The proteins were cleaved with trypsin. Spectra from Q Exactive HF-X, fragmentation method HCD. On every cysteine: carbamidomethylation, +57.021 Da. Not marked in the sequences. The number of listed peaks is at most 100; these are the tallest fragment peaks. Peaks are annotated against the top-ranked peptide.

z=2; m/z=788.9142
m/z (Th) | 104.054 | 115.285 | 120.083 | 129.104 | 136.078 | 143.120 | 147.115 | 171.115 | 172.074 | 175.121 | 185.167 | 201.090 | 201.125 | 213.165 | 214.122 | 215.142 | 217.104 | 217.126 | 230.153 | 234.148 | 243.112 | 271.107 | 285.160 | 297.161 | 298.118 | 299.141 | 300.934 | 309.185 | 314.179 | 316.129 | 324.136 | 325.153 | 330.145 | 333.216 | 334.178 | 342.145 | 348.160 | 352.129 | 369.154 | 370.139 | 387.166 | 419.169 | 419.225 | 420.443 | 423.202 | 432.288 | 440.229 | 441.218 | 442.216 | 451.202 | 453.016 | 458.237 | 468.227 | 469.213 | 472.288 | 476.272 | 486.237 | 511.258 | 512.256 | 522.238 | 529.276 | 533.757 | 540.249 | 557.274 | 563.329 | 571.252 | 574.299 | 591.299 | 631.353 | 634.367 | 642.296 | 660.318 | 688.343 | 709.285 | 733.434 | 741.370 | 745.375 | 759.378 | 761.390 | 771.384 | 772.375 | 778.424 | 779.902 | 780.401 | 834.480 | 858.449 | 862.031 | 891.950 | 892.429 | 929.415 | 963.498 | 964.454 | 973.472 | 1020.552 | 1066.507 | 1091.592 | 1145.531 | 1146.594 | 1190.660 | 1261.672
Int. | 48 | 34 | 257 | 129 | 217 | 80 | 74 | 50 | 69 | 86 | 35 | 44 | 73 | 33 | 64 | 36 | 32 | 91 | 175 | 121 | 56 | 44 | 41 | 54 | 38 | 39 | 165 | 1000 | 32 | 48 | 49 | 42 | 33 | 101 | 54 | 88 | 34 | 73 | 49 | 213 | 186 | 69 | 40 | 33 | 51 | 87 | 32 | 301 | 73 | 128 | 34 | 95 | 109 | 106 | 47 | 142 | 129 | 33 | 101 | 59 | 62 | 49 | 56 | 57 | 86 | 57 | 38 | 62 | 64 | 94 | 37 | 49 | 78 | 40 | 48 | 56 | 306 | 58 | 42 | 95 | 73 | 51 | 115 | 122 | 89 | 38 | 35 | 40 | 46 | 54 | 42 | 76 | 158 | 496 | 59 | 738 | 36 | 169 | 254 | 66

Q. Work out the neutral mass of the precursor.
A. It is 1575.814 Da, since (m/z − 1.00728) × 2 gives that value.

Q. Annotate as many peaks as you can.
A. 1091.592 is y11, 1020.552 is y10, 1190.660 is y12, 370.139 is b5-NH3, 387.166 is b5, 486.237 is b6, 129.104 is y1-H2O, 780.401 is prec-NH3++, 234.148 is y2, 779.902 is prec-H2O++, 468.227 is b6-H2O, 469.213 is b6-NH3, 333.216 is y3, 634.367 is y6, 834.480 is y8, 432.288 is y4, 563.329 is y5, 147.115 is y1, 631.353 is y13++, 529.276 is a7, 557.274 is b7, 243.112 is int(GNA), 540.249 is b7-NH3, 369.154 is b5-H2O, 104.054 is imm. M, 316.129 is b4, 733.434 is y7, 285.160 is int(NAV), 298.118 is b4-H2O, 1145.531 is b13, 330.145 is int(SGNA)

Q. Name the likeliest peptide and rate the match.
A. GSGNAVAGETVAMVVSK - almost certain, 99%